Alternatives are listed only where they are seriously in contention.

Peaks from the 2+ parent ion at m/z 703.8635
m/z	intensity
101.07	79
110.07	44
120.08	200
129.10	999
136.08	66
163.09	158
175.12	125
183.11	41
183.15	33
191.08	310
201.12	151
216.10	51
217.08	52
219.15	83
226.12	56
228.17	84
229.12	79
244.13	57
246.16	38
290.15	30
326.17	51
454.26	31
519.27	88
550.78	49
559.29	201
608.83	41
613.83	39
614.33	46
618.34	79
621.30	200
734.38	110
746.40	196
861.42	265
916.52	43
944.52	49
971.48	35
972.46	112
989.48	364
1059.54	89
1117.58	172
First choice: [+43.0058]-FVKQDQVC[+57.0215]IAR
Reliability: 99%
Modifications: carbamylation on the N-terminus and carbamidomethylation on C8; Backbone bonds with an ion: 9 of 10
Identified fragments:
101.07 Imm-Q
120.08 Imm-F
163.09 a1
175.12 y1
191.08 b1
228.17 int. VK
246.16 y2
290.15 b2
519.27 y4
550.78 y9-NH3++
559.29 y9++
608.83 y10++
618.34 y5
746.40 y6
861.42 y7
971.48 y8-H2O
972.46 y8-NH3
989.48 y8
1117.58 y9

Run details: The sample is from Homo sapiens. Sample conditions: material: lung tissue; clinical group: lung squamous cell carcinoma tumor; method: label-free LC-MS/MS, Q Exactive, basic reversed-phase fractionation; fraction: bRPLC fraction 03. Proteins were cut into peptides with trypsin. These are HCD spectra.